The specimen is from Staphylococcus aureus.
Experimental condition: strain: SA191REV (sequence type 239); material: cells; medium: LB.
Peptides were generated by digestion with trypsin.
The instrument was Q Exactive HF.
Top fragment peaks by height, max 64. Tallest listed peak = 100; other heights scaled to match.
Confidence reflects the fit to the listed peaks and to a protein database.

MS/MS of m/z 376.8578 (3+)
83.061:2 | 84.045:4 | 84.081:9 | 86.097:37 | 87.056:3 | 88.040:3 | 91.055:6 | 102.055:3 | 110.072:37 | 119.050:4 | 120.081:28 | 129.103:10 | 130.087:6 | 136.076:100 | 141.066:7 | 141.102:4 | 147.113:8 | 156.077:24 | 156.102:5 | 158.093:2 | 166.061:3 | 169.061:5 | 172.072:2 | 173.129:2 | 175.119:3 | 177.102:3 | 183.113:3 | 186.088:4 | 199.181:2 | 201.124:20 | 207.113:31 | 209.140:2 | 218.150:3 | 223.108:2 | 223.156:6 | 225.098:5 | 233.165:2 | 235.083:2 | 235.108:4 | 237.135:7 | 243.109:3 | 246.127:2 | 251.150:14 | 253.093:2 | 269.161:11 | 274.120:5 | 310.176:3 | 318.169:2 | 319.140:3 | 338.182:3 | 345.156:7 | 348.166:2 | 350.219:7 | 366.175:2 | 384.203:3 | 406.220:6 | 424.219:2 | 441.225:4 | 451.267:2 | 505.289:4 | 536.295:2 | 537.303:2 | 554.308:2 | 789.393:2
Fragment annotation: 156.077 y_1, 269.161 y_2, 406.220 y_3, 505.289 y_4, 235.108 b_2, 251.150 y_2-H2O, 207.113 a_2, 158.093 int. AN-CO, 172.072 int. NG, 186.088 int. AN, 209.140 int. VH-CO, 237.135 int. VH, 243.109 int. ANG, 319.140 int. NGF, 350.219 int. VHL, 384.203 int. FVH, 441.225 int. GFVH, 86.097 imm(L/I), 87.056 imm(N), 110.072 imm(H), 120.081 imm(F), 136.076 imm(Y)
Best candidate: AYANGFVHLH - 0.50
Precursor neutral mass: 1127.552 Da